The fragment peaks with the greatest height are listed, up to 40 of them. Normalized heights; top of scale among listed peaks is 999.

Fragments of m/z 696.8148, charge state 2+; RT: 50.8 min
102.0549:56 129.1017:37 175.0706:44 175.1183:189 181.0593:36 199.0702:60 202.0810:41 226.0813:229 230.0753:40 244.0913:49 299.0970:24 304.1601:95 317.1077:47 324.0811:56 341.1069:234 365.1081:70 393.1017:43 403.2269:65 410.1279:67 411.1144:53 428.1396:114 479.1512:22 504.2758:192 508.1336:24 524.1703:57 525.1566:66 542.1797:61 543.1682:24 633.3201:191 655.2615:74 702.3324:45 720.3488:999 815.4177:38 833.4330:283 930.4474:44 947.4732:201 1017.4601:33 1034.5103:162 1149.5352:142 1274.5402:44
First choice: ENDSNISETVER
Certainty: 0.99
Elemental formula: C54H89N17O26 | Precursor error: -1.0 ppm | Share of listed intensity explained: 84% | Cleavages seen: 10 of 11 | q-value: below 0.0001 | Neutral mass: 1391.615 Da | Order not fixed by the main ion series: E1-N2
Assigned peaks:
102.0549 56 a1
129.1017 37 ?
175.0706 44 ?
175.1183 189 y1
181.0593 36 ?
199.0702 60 ?
202.0810 41 int(SN)
226.0813 229 b2-H2O
230.0753 40 int(ND)
244.0913 49 b2
299.0970 24 int(NDS-H2O)
304.1601 95 y2
317.1077 47 int(NDS)
324.0811 56 ?
341.1069 234 b3-H2O
365.1081 70 ?
393.1017 43 ?
403.2269 65 y3
410.1279 67 ?
411.1144 53 ?
428.1396 114 b4-H2O
479.1512 22 ?
504.2758 192 y4
508.1336 24 ?
524.1703 57 ?
525.1566 66 ?
542.1797 61 b5-H2O
543.1682 24 b5-NH3
633.3201 191 y5
655.2615 74 b6-H2O
702.3324 45 y6-H2O
720.3488 999 y6
815.4177 38 y7-H2O
833.4330 283 y7
930.4474 44 y8-NH3
947.4732 201 y8
1017.4601 33 ?
1034.5103 162 y9
1149.5352 142 y10
1274.5402 44 ?

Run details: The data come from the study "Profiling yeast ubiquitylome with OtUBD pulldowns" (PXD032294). The specimen is from Saccharomyces cerevisiae. Conditions of this sample: material: whole cell lysate, affinity pulldown eluate; medium: YPD; time: mid-exponential phase. The digestion used trypsin. MS/MS acquired on Q Exactive.